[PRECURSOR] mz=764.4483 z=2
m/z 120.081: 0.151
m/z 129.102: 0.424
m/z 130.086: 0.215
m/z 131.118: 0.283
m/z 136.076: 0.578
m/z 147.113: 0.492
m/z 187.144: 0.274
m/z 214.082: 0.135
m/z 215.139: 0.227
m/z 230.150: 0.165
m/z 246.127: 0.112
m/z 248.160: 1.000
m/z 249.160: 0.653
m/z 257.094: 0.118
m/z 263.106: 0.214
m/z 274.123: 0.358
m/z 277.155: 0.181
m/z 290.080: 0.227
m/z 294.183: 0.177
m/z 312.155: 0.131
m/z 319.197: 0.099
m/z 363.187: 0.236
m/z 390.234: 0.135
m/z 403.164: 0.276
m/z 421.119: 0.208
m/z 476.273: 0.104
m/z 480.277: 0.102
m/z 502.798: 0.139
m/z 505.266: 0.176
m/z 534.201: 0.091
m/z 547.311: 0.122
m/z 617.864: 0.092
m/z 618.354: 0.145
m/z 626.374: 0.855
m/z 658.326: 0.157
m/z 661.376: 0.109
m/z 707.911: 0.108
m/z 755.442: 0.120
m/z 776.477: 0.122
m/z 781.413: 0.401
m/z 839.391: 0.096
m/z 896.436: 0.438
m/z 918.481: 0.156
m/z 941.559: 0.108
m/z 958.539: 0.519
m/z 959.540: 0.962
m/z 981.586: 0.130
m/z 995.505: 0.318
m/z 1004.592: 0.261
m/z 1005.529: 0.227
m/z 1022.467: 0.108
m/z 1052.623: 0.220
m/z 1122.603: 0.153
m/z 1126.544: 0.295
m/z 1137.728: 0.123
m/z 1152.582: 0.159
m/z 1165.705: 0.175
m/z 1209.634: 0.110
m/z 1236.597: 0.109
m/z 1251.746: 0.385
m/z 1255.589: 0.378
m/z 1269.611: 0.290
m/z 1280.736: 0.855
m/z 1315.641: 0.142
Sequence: LYPGRPLAIALDTK
Reliability: 99%
Lower-ranked matches: n/a
PTMs: none | Formula: C71H118N18O19 | Calculated monoisotopic mass: 1526.8821 Da | Precursor mass error: -0.0 ppm | Bonds covered: 8 of 13
Peak assignments: y1-H2O 129.102, y1-NH3 130.086, imm(Y) 136.076, y1 147.113, y2-H2O 230.150, y2 248.160, a2 249.160, b2 277.155, y3 363.187, b7-H2O++ 390.234, y4 476.273, y5 547.311, y12-NH3++ 617.864, y12++ 626.374, y13++ 707.911, precursor-H2O++ 755.442, y9 941.559, b9 981.586, b10 1052.623, b11 1165.705, y12 1251.746, b12 1280.736

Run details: The peptides come from proteins digested with trypsin. Acquired with HCD fragmentation.